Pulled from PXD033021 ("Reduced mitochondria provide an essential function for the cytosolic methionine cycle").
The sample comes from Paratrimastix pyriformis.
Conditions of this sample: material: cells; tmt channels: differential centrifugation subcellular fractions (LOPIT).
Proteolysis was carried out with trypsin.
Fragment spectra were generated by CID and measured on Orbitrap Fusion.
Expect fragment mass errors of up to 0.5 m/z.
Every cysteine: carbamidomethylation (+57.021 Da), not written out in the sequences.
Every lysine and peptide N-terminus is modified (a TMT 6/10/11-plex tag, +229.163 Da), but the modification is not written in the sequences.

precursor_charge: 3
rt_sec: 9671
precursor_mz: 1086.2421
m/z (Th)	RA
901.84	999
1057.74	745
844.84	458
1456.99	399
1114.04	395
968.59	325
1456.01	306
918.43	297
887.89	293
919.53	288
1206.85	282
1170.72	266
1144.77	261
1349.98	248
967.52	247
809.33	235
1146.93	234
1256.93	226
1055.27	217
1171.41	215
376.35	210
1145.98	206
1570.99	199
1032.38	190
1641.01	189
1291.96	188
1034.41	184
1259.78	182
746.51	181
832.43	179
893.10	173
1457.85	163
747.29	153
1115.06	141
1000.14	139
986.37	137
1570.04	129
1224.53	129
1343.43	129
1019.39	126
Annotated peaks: 376.35: y1 +K; 746.51: y5; 918.43: y7 +GD; 1144.77: y9 +IL; 1259.78: y10 +D; 1456.01: y12 +PV; 1570.04: y13 +N; 1641.01: y14 +A; 967.52: b6; 1206.85: b9 +PAA; 809.33: b12^2 +WSH; 844.84: b13^2 +A; 901.84: b14^2 +N; 1114.04: b18^2; 1291.96: b22^2
Call: EFNSFLPAAWSHANPVDILGDADAIK [0.90]
Molecular formula: C144[13C]8H228N34[15N]2O43; Intensity explained: 44%; Cleavages seen: 12 of 25; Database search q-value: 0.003; Organism: Paratrimastix pyriformis; Termini: one end was not made by the enzyme; Order not fixed by the main ion series: E1-L6, P7-A9, W10-H12, P15-V16, G20-D21, D23-I25